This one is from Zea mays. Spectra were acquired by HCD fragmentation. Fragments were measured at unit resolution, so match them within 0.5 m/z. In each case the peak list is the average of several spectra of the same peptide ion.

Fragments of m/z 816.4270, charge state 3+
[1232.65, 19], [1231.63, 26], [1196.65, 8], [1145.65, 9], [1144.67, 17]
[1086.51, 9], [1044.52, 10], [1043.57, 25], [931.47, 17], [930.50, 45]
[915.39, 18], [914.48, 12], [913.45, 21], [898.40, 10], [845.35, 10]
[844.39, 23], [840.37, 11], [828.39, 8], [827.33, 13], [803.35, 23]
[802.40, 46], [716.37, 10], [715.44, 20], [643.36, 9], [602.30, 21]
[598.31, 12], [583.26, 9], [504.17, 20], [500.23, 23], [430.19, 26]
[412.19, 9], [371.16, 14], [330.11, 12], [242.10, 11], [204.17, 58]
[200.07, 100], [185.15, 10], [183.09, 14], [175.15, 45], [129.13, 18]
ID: NIW[Oxidation]ADDLATSLSTLQSLEAVVGK, probability 99%
Mods: oxidation on W3
Formula: C107H175N27O38
Share of listed intensity explained: 75%
Cleavages seen: 11 of 22
Order taken from the database: N1-W3, A4-L7, T9-L11, E18-V21, G22-K23
Annotated peaks:
a2	200.07
y2	204.17
b3-H2O	412.19
b3	430.19
b5-H2O	598.31
y6	602.30
b12-H2O++	643.36
y7	715.44
y8	802.40
y8 isotope	803.35
b7-NH3	827.33
b7-NH3 isotope	828.39
b7	844.39
b7 isotope	845.35
b8-NH3	898.40
y9-NH3	913.45
y9-NH3 isotope	914.48
b8	915.39
y9	930.50
y9 isotope	931.47
y10	1043.57
y10 isotope	1044.52
b10-NH3	1086.51
y11	1144.67
y11 isotope	1145.65
y12	1231.63
y12 isotope	1232.65